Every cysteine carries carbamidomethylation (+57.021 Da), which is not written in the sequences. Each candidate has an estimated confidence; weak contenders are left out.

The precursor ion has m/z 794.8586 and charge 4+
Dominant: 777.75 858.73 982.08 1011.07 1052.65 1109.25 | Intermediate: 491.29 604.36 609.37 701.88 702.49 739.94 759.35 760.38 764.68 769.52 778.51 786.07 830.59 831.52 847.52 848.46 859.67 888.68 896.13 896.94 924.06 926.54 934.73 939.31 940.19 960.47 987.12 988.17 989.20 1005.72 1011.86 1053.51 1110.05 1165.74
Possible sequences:
- RADSEDQEDDDGKAQDAQELLNEIEQSK (0.90)
Modifications: none
Molecular formula: C126H202N38O58
Calculated monoisotopic mass: 3175.4025 Da
Precursor error: +0.9 ppm
Share of listed intensity explained: 57%
Bond coverage: 11 of 27
Residues the ladder does not order: R1-K13, A14-D16, Q18-E19, N22-E23
Peak annotations:
y4+ 491.29
y5+ 604.36
y7+ 847.52
y8+ 960.47
y15++ 858.73
b16++ 888.68
b17++ 924.06
b19++ 1052.65
b20++ 1109.25
b20+++ 739.94
b21++ 1165.74
b21+++ 777.75
b25+++ 939.31
b26+++ 982.08
b27+++ 1011.07
y7+ iso1 848.46

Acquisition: The sample is from Magallana gigas. Experimental condition: material: gill mitochondria; extract: phosphoprotein-enriched mitochondrial proteins. Proteins were subjected to digestion with trypsin. MS2 resolution: low (0.5 m/z tolerance).